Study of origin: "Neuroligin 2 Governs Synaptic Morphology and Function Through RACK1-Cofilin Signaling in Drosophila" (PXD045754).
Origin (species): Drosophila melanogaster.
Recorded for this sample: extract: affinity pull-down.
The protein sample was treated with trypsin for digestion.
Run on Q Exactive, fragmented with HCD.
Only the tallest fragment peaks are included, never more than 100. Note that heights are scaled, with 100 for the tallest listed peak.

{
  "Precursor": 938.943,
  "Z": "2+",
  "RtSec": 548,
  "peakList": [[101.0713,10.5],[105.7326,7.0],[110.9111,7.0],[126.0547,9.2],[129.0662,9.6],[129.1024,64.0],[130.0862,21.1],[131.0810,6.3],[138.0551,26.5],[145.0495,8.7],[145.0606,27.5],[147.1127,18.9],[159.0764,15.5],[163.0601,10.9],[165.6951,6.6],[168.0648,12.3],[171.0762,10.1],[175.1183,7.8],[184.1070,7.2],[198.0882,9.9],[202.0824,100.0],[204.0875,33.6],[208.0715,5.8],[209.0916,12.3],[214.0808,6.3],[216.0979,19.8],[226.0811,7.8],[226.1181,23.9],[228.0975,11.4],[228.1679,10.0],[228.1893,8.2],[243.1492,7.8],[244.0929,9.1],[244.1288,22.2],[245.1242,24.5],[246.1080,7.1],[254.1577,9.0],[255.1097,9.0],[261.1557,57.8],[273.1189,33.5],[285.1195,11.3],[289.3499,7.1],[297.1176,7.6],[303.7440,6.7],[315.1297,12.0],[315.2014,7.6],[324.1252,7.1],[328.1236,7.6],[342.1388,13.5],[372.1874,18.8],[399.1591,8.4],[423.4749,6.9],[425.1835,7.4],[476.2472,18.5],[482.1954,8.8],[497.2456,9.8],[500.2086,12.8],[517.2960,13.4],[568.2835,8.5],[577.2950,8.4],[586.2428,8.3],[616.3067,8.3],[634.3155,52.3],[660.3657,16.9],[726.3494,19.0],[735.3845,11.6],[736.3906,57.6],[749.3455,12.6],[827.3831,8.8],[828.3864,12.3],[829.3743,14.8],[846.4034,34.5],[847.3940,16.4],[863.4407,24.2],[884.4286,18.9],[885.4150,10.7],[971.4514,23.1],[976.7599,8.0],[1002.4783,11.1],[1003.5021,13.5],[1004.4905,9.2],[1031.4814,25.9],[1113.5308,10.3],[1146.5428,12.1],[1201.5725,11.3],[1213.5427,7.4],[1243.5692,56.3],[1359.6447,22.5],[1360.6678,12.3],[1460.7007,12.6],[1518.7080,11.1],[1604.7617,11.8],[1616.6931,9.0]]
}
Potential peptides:
1. SGGASGTGTAQRPN(deam)GTSQNK (99%)
Molecular formula: C72H121N27O32
Matched intensity: 56%
Backbone bonds with an ion: 12 of 19
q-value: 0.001
Protein match: Ras-related protein Rab5 (Rab5, Q9V3I2)
Position in protein: 7-26
Protein's organism: Drosophila melanogaster
Precursor neutral mass: 1875.871 Da
Peaks accounted for: 202.08 (b3), 129.10 (y1-H2O), 261.16 (y2), 1243.57 (b14), 634.32 (y6), 846.40 (y8), 273.12 (b4), 145.06 (b2), 1031.48 (b12), 245.12 (a4), 1359.64 (y13), 244.13 (y2-NH3), 130.09 (y1-NH3), 216.10 (int. SQ), 147.11 (y1), 372.19 (y3-NH3), 476.25 (y4), 159.08 (int. AS), 829.37 (y8-NH3), 342.14 (b5-H2O), 500.21 (b7-H2O), 749.35 (y7), 1460.70 (y14), 828.39 (y8-H2O), 1604.76 (y16), 228.10 (int. SGT-H2O), 101.07 (imm Q), 1113.53 (y10-NH3), 198.09 (int. SQ-H2O), 497.25 (int. QRPN(deam)), 129.07 (int. GA), 255.11 (b4-H2O), 577.30 (y5), 399.16 (b6-H2O), 616.31 (y6-H2O), 586.24 (int. PN(deam)GTSQ), 246.11 (int. SGT), 131.08 (int. AS-CO)